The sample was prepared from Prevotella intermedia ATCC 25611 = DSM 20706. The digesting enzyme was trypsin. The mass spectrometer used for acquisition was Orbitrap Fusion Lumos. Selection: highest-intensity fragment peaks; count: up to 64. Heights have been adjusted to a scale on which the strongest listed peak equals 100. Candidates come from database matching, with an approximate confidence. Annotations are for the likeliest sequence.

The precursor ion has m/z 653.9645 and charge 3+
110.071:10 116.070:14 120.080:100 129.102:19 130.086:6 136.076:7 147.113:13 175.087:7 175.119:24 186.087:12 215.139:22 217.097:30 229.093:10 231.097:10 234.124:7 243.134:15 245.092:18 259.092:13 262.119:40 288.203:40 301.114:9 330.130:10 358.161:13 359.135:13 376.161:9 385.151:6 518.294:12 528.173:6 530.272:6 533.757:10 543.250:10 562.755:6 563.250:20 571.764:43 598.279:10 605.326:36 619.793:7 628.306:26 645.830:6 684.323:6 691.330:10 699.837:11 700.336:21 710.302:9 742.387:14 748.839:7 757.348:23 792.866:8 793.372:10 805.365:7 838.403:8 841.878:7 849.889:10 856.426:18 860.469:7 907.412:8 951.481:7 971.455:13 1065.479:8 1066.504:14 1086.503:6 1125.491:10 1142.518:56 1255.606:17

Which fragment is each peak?
* 110.071 = immonium H
* 120.080 = immonium F
* 175.119 = y1
* 186.087 = internal NA
* 215.139 = internal EI-CO
* 229.093 = internal NN
* 231.097 = internal TE
* 234.124 = a2
* 243.134 = internal EI
* 245.092 = b2-NH3
* 259.092 = internal DE(me)
* 262.119 = b2
* 288.203 = y2
* 301.114 = internal NAD
* 330.130 = internal ADE(me)
* 359.135 = b3-NH3
* 376.161 = b3
* 518.294 = y4
* 543.250 = y9 2+
* 562.755 = y10-H2O 2+
* 563.250 = y10-NH3 2+
* 571.764 = y10 2+
* 605.326 = y5
* 619.793 = y11-NH3 2+
* 628.306 = y11 2+
* 699.837 = y12 2+
* 742.387 = y6
* 748.839 = y13-NH3 2+
* 757.348 = y13 2+
* 792.866 = y14 2+
* 793.372 = y14 2+ 13C
* 849.889 = y15 2+
* 856.426 = y7
* 971.455 = y8
* 1125.491 = y10-NH3
* 1142.518 = y10
* 1255.606 = y11

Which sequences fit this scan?
FNNADE(me)LGNDNHSTEIR, probability 85%; alternatively something unlisted, probability 15%